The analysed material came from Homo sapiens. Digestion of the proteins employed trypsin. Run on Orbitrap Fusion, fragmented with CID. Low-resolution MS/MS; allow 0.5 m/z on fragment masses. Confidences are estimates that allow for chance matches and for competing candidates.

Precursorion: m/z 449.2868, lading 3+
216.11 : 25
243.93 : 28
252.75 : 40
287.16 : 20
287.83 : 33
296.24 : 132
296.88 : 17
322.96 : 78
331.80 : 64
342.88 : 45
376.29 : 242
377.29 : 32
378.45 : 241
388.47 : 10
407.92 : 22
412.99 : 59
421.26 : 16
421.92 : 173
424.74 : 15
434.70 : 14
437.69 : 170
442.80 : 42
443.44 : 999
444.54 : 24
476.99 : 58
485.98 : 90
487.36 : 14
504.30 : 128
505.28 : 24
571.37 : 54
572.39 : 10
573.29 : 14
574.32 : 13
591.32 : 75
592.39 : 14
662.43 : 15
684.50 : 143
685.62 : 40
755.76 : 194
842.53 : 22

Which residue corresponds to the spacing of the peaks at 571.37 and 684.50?
They sit 113.13 apart, and that matches leucine or isoleucine (L/I) (residue mass 113.08).

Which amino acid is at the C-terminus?
Lysine, written K.

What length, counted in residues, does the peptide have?
It contains 8 residues.

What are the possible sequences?
#1 (tmt)-EVLLASQK(tmt) - 99%

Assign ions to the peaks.
252.75 y2++; 296.24 y3++; 331.80 y4++; 342.88 b4++; 376.29 y1; 377.29 y1 isotope; 378.45 b5++; 421.92 b6++; 443.44 p-H2O+++; 476.99 b7-H2O++; 485.98 b7++; 504.30 y2; 505.28 y2 isotope; 571.37 b3; 572.39 b3 isotope; 591.32 y3; 592.39 y3 isotope; 662.43 y4; 684.50 b4; 685.62 b4 isotope; 842.53 b6

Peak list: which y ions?
y1, y2, y3 and y4.